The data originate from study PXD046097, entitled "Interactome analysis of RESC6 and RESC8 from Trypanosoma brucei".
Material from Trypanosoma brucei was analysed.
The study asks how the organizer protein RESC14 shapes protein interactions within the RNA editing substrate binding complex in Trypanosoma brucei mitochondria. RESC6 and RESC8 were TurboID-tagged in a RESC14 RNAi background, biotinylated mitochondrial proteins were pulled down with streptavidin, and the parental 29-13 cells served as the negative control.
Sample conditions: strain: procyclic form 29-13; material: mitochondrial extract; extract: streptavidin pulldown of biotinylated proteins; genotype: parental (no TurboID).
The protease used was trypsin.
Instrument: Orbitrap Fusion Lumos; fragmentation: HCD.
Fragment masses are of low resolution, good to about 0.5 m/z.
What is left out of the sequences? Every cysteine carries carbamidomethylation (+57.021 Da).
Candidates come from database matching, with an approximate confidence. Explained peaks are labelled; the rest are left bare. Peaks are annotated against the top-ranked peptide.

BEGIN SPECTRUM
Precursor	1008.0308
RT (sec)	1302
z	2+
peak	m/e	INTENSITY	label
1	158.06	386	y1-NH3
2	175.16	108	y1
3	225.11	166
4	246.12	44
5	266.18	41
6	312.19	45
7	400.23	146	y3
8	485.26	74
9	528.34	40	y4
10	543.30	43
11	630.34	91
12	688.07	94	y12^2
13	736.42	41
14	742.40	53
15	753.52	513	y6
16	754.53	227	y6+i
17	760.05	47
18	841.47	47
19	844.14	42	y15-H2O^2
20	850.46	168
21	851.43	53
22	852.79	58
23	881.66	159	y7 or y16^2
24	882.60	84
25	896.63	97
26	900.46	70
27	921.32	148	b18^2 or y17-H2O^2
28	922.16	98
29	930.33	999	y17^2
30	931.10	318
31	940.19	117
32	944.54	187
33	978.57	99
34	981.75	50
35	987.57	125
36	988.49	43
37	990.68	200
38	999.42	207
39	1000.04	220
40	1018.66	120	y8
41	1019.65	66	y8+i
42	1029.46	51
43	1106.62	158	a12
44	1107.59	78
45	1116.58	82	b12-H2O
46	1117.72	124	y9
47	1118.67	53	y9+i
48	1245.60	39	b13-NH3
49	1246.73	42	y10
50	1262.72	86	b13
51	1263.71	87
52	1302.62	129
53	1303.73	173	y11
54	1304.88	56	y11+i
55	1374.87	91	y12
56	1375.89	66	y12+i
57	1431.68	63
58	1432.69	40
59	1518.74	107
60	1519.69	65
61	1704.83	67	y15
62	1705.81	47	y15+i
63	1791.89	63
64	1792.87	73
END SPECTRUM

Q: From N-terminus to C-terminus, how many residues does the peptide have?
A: 19 amino acid residues.

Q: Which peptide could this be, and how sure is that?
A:
* GVPGTNDAGEVHKPQKPQR - 99%

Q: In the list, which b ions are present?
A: b13.